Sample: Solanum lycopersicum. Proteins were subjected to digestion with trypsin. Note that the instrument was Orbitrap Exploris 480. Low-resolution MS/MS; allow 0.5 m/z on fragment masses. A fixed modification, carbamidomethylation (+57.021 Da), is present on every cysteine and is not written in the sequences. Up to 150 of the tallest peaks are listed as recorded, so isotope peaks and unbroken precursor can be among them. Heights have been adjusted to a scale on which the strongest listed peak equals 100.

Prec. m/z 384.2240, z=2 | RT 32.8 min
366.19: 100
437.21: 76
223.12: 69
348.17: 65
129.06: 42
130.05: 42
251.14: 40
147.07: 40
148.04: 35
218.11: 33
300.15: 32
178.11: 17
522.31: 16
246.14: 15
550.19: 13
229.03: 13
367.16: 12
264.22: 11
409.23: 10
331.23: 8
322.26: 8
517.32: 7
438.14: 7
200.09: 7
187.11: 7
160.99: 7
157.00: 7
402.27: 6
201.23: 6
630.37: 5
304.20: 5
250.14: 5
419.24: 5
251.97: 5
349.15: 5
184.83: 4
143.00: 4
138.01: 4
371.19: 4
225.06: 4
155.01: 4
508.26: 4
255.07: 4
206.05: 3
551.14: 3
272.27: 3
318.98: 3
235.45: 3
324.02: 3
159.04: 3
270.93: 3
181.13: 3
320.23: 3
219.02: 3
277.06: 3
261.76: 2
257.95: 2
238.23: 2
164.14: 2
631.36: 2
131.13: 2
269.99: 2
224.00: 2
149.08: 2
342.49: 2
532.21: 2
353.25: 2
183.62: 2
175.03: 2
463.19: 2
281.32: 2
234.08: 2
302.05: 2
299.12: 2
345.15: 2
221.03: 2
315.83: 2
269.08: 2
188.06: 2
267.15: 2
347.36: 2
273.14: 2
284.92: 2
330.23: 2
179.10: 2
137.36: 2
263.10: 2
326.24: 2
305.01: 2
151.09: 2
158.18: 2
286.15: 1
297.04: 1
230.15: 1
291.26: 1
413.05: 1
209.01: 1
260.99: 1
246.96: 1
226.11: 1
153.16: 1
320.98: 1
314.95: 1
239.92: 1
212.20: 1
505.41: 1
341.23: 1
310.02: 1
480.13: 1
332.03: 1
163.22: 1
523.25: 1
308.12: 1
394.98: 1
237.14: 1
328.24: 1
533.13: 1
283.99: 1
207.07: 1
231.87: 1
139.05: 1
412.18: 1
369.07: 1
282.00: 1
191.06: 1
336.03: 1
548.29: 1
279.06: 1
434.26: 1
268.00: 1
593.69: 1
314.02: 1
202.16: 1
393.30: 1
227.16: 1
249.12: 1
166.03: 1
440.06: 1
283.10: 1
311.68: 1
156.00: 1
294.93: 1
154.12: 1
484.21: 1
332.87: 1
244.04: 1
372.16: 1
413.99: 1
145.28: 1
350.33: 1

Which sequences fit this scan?
- HIDAIAK	0.99

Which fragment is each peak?
b3 366.19
b4 437.21
a2 223.12
b3-H2O 348.17
y1-H2O 129.06
b2 251.14
y1 147.07
y2 218.11
a5 522.31
b5 550.19
b3 M+1 367.16
a4 409.23
y3 331.23
y5 517.32
b4 M+1 438.14
y2-H2O 200.09
y4 402.27
y6 630.37
b4-H2O 419.24
b5 M+1 551.14
y6 M+1 631.36